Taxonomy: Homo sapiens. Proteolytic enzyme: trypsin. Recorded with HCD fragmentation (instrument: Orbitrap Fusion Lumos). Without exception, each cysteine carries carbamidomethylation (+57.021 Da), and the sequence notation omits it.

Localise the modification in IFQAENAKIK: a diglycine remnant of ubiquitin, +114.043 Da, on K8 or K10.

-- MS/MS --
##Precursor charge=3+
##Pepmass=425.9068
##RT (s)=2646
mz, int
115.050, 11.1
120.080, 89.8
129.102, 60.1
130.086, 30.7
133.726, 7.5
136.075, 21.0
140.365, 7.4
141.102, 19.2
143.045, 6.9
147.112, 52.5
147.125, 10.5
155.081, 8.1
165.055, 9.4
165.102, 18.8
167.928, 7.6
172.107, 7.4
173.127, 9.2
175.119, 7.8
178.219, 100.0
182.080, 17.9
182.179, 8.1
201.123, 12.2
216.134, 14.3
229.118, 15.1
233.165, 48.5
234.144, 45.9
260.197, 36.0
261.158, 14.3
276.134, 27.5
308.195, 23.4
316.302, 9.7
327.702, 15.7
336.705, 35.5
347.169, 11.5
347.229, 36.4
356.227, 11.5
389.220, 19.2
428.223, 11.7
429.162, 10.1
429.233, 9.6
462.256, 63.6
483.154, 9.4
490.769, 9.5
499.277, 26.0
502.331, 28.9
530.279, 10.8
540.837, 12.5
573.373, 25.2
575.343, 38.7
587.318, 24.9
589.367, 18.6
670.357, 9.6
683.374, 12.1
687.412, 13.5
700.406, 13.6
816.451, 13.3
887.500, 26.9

For y1 at 147.112 and y2 at 260.197, K8 gives a match and placement on K10 gives none. The peptide is IFQAENAK[GG]IK, with the modification on K8.

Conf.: secure, 99%
What each peak is:
mz,ion
120.080,imm. F
129.102,y1-H2O
147.112,y1
233.165,a2
260.197,y2
130.086,y1-NH3
502.331,y3
887.500,y7
499.277,y8-H2O 2+
573.373,y4
389.220,b3
261.158,b2
687.412,y5
816.451,y6
428.223,int NAK[GG]
347.169,int FQA